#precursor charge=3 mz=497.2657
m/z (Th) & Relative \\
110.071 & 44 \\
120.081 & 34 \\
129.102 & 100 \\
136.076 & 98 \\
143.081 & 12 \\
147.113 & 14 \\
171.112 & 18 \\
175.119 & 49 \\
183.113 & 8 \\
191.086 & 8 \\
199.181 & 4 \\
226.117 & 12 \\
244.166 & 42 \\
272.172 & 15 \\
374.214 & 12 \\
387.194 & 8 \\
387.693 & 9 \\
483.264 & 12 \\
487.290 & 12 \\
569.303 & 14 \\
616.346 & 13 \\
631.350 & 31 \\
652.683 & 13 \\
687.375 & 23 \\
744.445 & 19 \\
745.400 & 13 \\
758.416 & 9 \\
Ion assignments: 129.102 -> y1-H2O | 136.076 -> imm(Y) | 147.113 -> y1 | 244.166 -> y2 | 569.303 -> b5 | 616.346 -> y5 | 687.375 -> y6 | 758.416 -> y7
Plausible peptides:
- KSPQQYAAC(cam)VLPK (0.99)
Modified residues: carbamidomethylation on C9
Calculated monoisotopic mass: 1488.7759 Da
Precursor error: -0.4 ppm
Matched intensity: 49%
Backbone bonds with an ion: 6 of 12
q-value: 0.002
Source protein: Lipoprotein (PP_3014, Q88II5)
Position in protein: 43-55
Observed mass: 1488.775 Da
Residues whose order the peaks leave open: K1-Q5, C9-L11

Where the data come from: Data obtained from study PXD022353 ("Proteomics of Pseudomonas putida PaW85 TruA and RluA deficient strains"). In terms of species, the sample is from Pseudomonas putida KT2440. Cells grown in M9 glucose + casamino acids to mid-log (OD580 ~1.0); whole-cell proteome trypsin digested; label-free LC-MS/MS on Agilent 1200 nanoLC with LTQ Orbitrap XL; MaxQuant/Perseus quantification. Sample details: strain: PaW85 (KT2440 isogenic); material: whole cells; genotype: truA deletion; medium: M9 glucose + casamino acids; time: mid-log phase. The proteins had been digested by trypsin. Measurements were performed with LTQ Orbitrap XL as the instrument.